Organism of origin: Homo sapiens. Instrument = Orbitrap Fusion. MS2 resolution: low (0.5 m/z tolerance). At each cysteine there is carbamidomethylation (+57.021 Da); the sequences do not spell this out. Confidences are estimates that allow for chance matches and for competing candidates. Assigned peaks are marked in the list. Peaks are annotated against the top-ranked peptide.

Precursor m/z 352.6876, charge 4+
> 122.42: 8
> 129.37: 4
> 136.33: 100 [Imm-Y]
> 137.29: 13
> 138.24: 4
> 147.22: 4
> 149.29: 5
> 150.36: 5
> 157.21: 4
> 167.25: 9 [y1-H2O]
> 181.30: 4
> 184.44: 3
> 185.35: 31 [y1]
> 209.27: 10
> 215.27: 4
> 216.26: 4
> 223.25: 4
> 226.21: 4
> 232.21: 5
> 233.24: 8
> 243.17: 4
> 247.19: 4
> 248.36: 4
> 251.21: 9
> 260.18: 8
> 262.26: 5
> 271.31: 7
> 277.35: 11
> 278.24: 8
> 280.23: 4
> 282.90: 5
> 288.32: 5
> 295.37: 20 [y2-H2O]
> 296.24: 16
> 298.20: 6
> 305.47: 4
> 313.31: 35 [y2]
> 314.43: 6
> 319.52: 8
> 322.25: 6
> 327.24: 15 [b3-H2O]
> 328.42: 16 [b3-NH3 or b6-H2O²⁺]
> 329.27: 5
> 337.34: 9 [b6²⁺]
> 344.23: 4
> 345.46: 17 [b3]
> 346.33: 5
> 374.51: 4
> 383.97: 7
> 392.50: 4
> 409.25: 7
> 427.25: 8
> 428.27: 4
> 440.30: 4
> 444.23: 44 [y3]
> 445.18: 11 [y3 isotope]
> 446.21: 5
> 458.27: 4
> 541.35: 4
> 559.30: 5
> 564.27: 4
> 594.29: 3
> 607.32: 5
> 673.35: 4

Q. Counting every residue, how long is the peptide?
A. Length: 11 residues.

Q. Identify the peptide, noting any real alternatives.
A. K[Label:13C(6)15N(2)]AHLTNQYMQR[Label:13C(6)15N(4)]
Est. probability: 99%